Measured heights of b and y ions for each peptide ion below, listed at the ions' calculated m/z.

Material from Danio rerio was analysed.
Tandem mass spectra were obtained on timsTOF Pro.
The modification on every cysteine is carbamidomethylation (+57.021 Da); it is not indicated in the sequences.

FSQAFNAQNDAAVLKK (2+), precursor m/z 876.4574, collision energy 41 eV
* 235.108 -> 34 <b(2)>,
* 275.208 -> 32 <y(2)>,
* 363.166 -> 15 <b(3)>,
* 388.292 -> 52 <y(3)>,
* 434.203 -> 100 <b(4)>,
* 487.360 -> 33 <y(4)>,
* 558.397 -> 38 <y(5)>,
* 581.272 -> 15 <b(5)>,
* 629.434 -> 63 <y(6)>,
* 695.315 -> 27 <b(6)>,
* 744.461 -> 85 <y(7)>,
* 766.352 -> 14 <b(7)>,
* 858.504 -> 18 <y(8)>,
* 894.410 -> 15 <b(8)>,
* 986.563 -> 28 <y(9)>,
* 1057.600 -> 22 <y(10)>,
* 1123.480 -> 8 <b(10)>,
* 1171.643 -> 38 <y(11)>,
* 1265.555 -> 8 <b(12)>,
* 1318.711 -> 15 <y(12)>,
* 1477.707 -> 7 <b(14)>

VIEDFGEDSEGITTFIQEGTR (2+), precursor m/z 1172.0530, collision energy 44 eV
* 213.160 -> 43 <b(2)>,
* 276.167 -> 65 <y(2)>,
* 333.188 -> 66 <y(3)>,
* 342.202 -> 65 <b(3)>,
* 457.229 -> 32 <b(4)>,
* 462.231 -> 66 <y(4)>,
* 590.289 -> 69 <y(5)>,
* 604.298 -> 44 <b(5)>,
* 661.319 -> 27 <b(6)>,
* 703.373 -> 100 <y(6)>,
* 790.362 -> 26 <b(7)>,
* 850.442 -> 52 <y(7)>,
* 905.389 -> 51 <b(8)>,
* 951.489 -> 71 <y(8)>,
* 992.421 -> 52 <b(9)>,
* 1052.537 -> 44 <y(9)>,
* 1121.463 -> 29 <b(10)>,
* 1165.621 -> 31 <y(10)>,
* 1178.485 -> 13 <b(11)>,
* 1222.643 -> 13 <y(11)>,
* 1291.569 -> 27 <b(12)>

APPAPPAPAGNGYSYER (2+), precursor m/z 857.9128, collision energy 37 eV
* 266.150 -> 100 <b(3)>,
* 337.187 -> 86 <b(4)>,
* 434.240 -> 100 <b(5)>,
* 531.293 -> 18 <b(6)>,
* 554.257 -> 21 <y(4)>,
* 602.330 -> 20 <b(7)>,
* 717.320 -> 39 <y(5)>,
* 888.385 -> 38 <y(7)>,
* 941.484 -> 16 <b(11)>,
* 1184.533 -> 34 <y(11)>,
* 1281.586 -> 18 <y(12)>,
* 1378.639 -> 34 <y(13)>,
* 1449.676 -> 23 <y(14)>

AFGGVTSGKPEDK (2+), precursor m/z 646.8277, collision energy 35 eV
* 219.113 -> 29 <b(2)>,
* 262.140 -> 31 <y(2)>,
* 276.134 -> 76 <b(3)>,
* 333.156 -> 89 <b(4)>,
* 391.182 -> 11 <y(3)>,
* 432.224 -> 44 <b(5)>,
* 488.235 -> 100 <y(4)>,
* 533.272 -> 21 <b(6)>,
* 616.330 -> 8 <y(5)>,
* 620.304 -> 29 <b(7)>,
* 673.352 -> 24 <y(6)>,
* 760.384 -> 24 <y(7)>,
* 861.431 -> 38 <y(8)>,
* 960.500 -> 10 <y(9)>,
* 1017.521 -> 7 <y(10)>,
* 1074.543 -> 19 <y(11)>,
* 1146.543 -> 35 <b(12)>

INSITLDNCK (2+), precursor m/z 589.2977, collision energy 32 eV
* 228.134 -> 54 <b(2)>,
* 307.143 -> 60 <y(2)>,
* 315.166 -> 74 <b(3)>,
* 421.186 -> 49 <y(3)>,
* 529.298 -> 8 <b(5)>,
* 536.213 -> 61 <y(4)>,
* 649.297 -> 53 <y(5)>,
* 750.345 -> 100 <y(6)>,
* 863.429 -> 9 <y(7)>,
* 950.461 -> 55 <y(8)>,
* 1064.504 -> 17 <y(9)>

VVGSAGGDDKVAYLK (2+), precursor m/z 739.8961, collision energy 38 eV
* 199.144 -> 40 <b(2)>,
* 256.166 -> 48 <b(3)>,
* 260.197 -> 11 <y(2)>,
* 343.198 -> 70 <b(4)>,
* 414.235 -> 39 <b(5)>,
* 423.260 -> 50 <y(3)>,
* 471.256 -> 49 <b(6)>,
* 494.297 -> 100 <y(4)>,
* 593.366 -> 14 <y(5)>,
* 643.305 -> 61 <b(8)>,
* 721.461 -> 86 <y(6)>,
* 758.332 -> 39 <b(9)>,
* 836.488 -> 77 <y(7)>,
* 886.427 -> 46 <b(10)>,
* 951.515 -> 27 <y(8)>,
* 1008.536 -> 52 <y(9)>,
* 1056.532 -> 15 <b(12)>,
* 1065.557 -> 50 <y(10)>,
* 1136.595 -> 64 <y(11)>,
* 1219.595 -> 24 <b(13)>,
* 1280.648 -> 30 <y(13)>,
* 1332.679 -> 29 <b(14)>,
* 1379.717 -> 24 <y(14)>

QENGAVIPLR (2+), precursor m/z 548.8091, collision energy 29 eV
* 258.108 -> 9 <b(2)>,
* 288.203 -> 2 <y(2)>,
* 372.151 -> 2 <b(3)>,
* 385.256 -> 100 <y(3)>,
* 429.173 -> 6 <b(4)>,
* 498.340 -> 33 <y(4)>,
* 500.210 -> 3 <b(5)>,
* 597.408 -> 26 <y(5)>,
* 599.278 -> 6 <b(6)>,
* 668.445 -> 22 <y(6)>,
* 712.362 -> 12 <b(7)>,
* 725.467 -> 12 <y(7)>,
* 839.510 -> 22 <y(8)>,
* 968.552 -> 9 <y(9)>

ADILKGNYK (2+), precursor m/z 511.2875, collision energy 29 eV
* 300.155 -> 5 <b(3)>,
* 310.176 -> 47 <y(2)>,
* 413.239 -> 6 <b(4)>,
* 424.219 -> 11 <y(3)>,
* 481.241 -> 63 <y(4)>,
* 541.334 -> 23 <b(5)>,
* 598.356 -> 14 <b(6)>,
* 609.336 -> 100 <y(5)>,
* 712.399 -> 4 <b(7)>,
* 722.420 -> 43 <y(6)>,
* 835.504 -> 16 <y(7)>,
* 950.531 -> 12 <y(8)>

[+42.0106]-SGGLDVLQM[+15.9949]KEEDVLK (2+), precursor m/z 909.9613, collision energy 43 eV
* 244.093 -> 42 <b(3)>,
* 260.197 -> 42 <y(2)>,
* 357.177 -> 41 <b(4)>,
* 359.265 -> 61 <y(3)>,
* 472.204 -> 72 <b(5)>,
* 474.292 -> 62 <y(4)>,
* 571.272 -> 100 <b(6)>,
* 603.335 -> 35 <y(5)>,
* 684.356 -> 39 <b(7)>,
* 732.377 -> 78 <y(6)>,
* 812.415 -> 55 <b(8)>,
* 860.472 -> 26 <y(7)>,
* 959.450 -> 23 <b(9)>,
* 1007.508 -> 42 <y(8)>,
* 1135.566 -> 22 <y(9)>,
* 1216.588 -> 9 <b(11)>,
* 1248.650 -> 21 <y(10)>

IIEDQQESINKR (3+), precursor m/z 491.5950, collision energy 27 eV
* 227.175 -> 7 <b(2)>,
* 303.214 -> 35 <y(2)>,
* 417.257 -> 65 <y(3)>,
* 437.741 -> 31 <y(7)++>,
* 471.245 -> 7 <b(4)>,
* 501.770 -> 32 <y(8)++>,
* 530.341 -> 99 <y(4)>,
* 559.283 -> 100 <y(9)++>,
* 599.304 -> 10 <b(5)>,
* 617.373 -> 55 <y(5)>,
* 623.805 -> 44 <y(10)++>,
* 680.347 -> 61 <y(11)++>,
* 746.416 -> 44 <y(6)>,
* 874.474 -> 44 <y(7)>,
* 943.437 -> 7 <b(8)>,
* 1002.533 -> 24 <y(8)>,
* 1117.560 -> 13 <y(9)>,
* 1246.602 -> 29 <y(10)>

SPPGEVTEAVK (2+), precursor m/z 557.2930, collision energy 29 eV
* 317.218 -> 28 <y(3)>,
* 339.166 -> 40 <b(4)>,
* 446.261 -> 39 <y(4)>,
* 468.209 -> 27 <b(5)>,
* 547.309 -> 32 <y(5)>,
* 567.277 -> 30 <b(6)>,
* 646.377 -> 40 <y(6)>,
* 668.325 -> 19 <b(7)>,
* 775.420 -> 28 <y(7)>,
* 797.368 -> 6 <b(8)>,
* 832.441 -> 64 <y(8)>,
* 868.405 -> 12 <b(9)>,
* 929.494 -> 100 <y(9)>,
* 967.473 -> 6 <b(10)>

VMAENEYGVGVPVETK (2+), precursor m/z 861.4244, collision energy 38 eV
* 231.116 -> 21 <b(2)>,
* 248.160 -> 30 <y(2)>,
* 302.153 -> 15 <b(3)>,
* 377.203 -> 38 <y(3)>,
* 431.196 -> 17 <b(4)>,
* 476.271 -> 17 <y(4)>,
* 545.239 -> 30 <b(5)>,
* 573.324 -> 100 <y(5)>,
* 672.393 -> 34 <y(6)>,
* 674.281 -> 24 <b(6)>,
* 729.414 -> 39 <y(7)>,
* 828.483 -> 14 <y(8)>,
* 837.345 -> 17 <b(7)>,
* 885.504 -> 16 <y(9)>,
* 894.366 -> 19 <b(8)>,
* 993.435 -> 32 <b(9)>,
* 1048.567 -> 42 <y(10)>,
* 1149.525 -> 21 <b(11)>,
* 1291.653 -> 21 <y(12)>,
* 1420.695 -> 6 <y(13)>

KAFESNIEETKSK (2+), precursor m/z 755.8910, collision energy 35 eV
* 347.208 -> 23 <b(3)>,
* 362.240 -> 100 <y(3)>,
* 463.287 -> 61 <y(4)>,
* 476.250 -> 24 <b(4)>,
* 563.282 -> 68 <b(5)>,
* 592.330 -> 45 <y(5)>,
* 677.325 -> 41 <b(6)>,
* 721.373 -> 27 <y(6)>,
* 790.409 -> 20 <b(7)>,
* 834.457 -> 12 <y(7)>,
* 919.452 -> 22 <b(8)>,
* 948.500 -> 24 <y(8)>,
* 1035.532 -> 10 <y(9)>,
* 1048.495 -> 23 <b(9)>,
* 1149.542 -> 31 <b(10)>,
* 1164.574 -> 32 <y(10)>,
* 1311.643 -> 10 <y(11)>,
* 1382.680 -> 23 <y(12)>

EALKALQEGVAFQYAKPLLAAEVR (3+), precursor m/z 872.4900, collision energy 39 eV
* 274.187 -> 9 <y(2)>,
* 314.171 -> 21 <b(3)>,
* 403.230 -> 22 <y(3)>,
* 434.766 -> 88 <y(8)++>,
* 442.266 -> 23 <b(4)>,
* 470.759 -> 26 <b(9)++>,
* 474.267 -> 23 <y(4)>,
* 498.814 -> 55 <y(9)++>,
* 513.303 -> 36 <b(5)>,
* 545.304 -> 32 <y(5)>,
* 555.811 -> 42 <b(11)++>,
* 626.387 -> 21 <b(6)>,
* 658.388 -> 42 <y(6)>,
* 679.893 -> 55 <y(12)++>,
* 693.375 -> 63 <b(13)++>,
* 754.446 -> 11 <b(7)>,
* 771.472 -> 33 <y(7)>,
* 788.946 -> 51 <y(14)++>,
* 810.425 -> 9 <b(15)++>,
* 838.480 -> 43 <y(15)++>,
* 866.991 -> 58 <y(16)++>,
* 868.525 -> 100 <y(8)>,
* 874.473 -> 44 <b(16)++>,
* 883.488 -> 36 <b(8)>,
* 931.512 -> 35 <y(17)++>,
* 940.510 -> 9 <b(9)>,
* 995.541 -> 48 <y(18)++>,
* 996.620 -> 13 <y(9)>,
* 1039.578 -> 9 <b(10)>,
* 1052.083 -> 49 <y(19)++>,
* 1067.657 -> 77 <y(10)>,
* 1087.602 -> 48 <y(20)++>,
* 1110.615 -> 33 <b(11)>,
* 1171.641 -> 26 <b(22)++>,
* 1257.684 -> 11 <b(12)>